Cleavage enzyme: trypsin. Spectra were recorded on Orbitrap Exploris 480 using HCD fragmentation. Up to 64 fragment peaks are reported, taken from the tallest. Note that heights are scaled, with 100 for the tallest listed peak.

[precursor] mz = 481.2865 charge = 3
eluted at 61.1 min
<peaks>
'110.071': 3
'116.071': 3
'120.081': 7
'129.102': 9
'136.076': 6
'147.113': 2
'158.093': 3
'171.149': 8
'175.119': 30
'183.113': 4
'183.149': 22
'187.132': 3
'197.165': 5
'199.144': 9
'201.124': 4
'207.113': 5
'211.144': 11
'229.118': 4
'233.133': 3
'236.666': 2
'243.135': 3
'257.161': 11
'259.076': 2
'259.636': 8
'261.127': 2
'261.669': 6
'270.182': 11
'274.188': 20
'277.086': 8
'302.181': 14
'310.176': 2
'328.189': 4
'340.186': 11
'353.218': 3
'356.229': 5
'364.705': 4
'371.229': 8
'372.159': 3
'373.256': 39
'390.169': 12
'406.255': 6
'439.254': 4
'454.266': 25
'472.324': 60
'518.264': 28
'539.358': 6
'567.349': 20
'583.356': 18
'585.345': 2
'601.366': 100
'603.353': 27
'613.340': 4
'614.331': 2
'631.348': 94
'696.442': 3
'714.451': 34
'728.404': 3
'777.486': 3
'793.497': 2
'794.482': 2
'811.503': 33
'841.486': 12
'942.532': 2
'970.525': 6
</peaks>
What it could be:
1. KLEM(ox)IPLEVVVR | 99%
Modifications: oxidation on M4 | Molecular formula: C65H116N16O18S | Theoretical neutral mass: 1440.8374 Da | Explained intensity: 89% | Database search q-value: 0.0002 | Observed mass: 1440.838 Da
Assignments: [(158.093, "y1-NH3"), (171.149, "internal-VV-CO"), (175.119, "y1"), (183.149, "internal-IP-CO"), (187.132, "y3++"), (199.144, "internal-VV"), (201.124, "internal-EV-CO"), (211.144, "internal-IP"), (229.118, "internal-EV"), (233.133, "internal-M(ox)I-CO"), (236.666, "y4++"), (243.135, "internal-LE"), (257.161, "y2-NH3"), (259.076, "internal-EM(ox)-H2O"), (259.636, "b4++"), (261.127, "internal-M(ox)I"), (274.188, "y2"), (277.086, "internal-EM(ox)"), (310.176, "internal-EVV-H2O"), (328.189, "internal-EVV"), (340.186, "internal-PLE"), (353.218, "b3-H2O"), (356.229, "y3-NH3"), (364.705, "b6++"), (371.229, "b3"), (372.159, "internal-LEM(ox)-H2O"), (373.256, "y3"), (390.169, "internal-LEM(ox)"), (406.255, "y7++"), (439.254, "internal-PLEV"), (454.266, "b4-CH4SO"), (472.324, "y4"), (518.264, "b4"), (567.349, "b5-CH4SO"), (583.356, "y5-H2O"), (601.366, "y5"), (603.353, "a5"), (613.340, "b5-H2O"), (631.348, "b5"), (696.442, "y6-H2O"), (714.451, "y6"), (728.404, "b6"), (777.486, "b7-CH4SO"), (793.497, "y7-H2O"), (794.482, "y7-NH3"), (811.503, "y7"), (841.486, "b7"), (942.532, "a8"), (970.525, "b8")]